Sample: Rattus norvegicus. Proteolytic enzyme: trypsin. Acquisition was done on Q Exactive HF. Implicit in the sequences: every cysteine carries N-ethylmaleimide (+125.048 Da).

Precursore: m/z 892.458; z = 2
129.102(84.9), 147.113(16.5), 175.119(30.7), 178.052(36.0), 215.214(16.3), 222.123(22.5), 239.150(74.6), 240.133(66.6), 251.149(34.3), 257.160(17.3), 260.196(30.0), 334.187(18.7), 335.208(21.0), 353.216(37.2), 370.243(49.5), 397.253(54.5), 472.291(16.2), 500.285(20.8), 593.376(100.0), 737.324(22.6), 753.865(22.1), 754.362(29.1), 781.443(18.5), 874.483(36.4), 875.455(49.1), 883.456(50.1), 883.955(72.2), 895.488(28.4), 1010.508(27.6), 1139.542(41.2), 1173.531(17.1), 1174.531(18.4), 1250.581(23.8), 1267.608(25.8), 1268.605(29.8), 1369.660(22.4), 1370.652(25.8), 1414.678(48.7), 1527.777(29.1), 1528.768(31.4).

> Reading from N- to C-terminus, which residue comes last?
K, lysine.

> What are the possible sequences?
QKLFQEDNGMPVHLK
Probability correct: 0.99
Next best: nothing close

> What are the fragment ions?
129.102	y1-H2O
147.113	y1
239.150	b2-H2O
240.133	b2-NH3
251.149	HL internal
257.160	b2
260.196	y2
334.187	PVH internal
353.216	b3-NH3
370.243	b3
397.253	y3
500.285	b4-NH3
593.376	y5
753.865	b13-H2O²⁺
754.362	b13-H2O²⁺+i
781.443	y7
883.456	precursor-H2O²⁺
883.955	precursor-NH3²⁺
895.488	y8
1010.508	y9
1139.542	y10
1173.531	b10-H2O
1174.531	b10-NH3
1250.581	y11-NH3
1267.608	y11
1268.605	y11+i
1369.660	b12-H2O
1370.652	b12-NH3
1414.678	y12
1527.777	y13
1528.768	y13+i

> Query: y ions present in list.
y1, y2, y3, y5, y7, y8, y9, y10, y11, y12 and y13.

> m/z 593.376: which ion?
m/z 593.376 = y5; the last 5 residues (PVHLK), charge 1+.

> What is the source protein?
Cytochrome c oxidase subunit 7A2, mitochondrial (Cox7a2, P35171), residues 32 to 46; number of other genes with the same peptide: 3.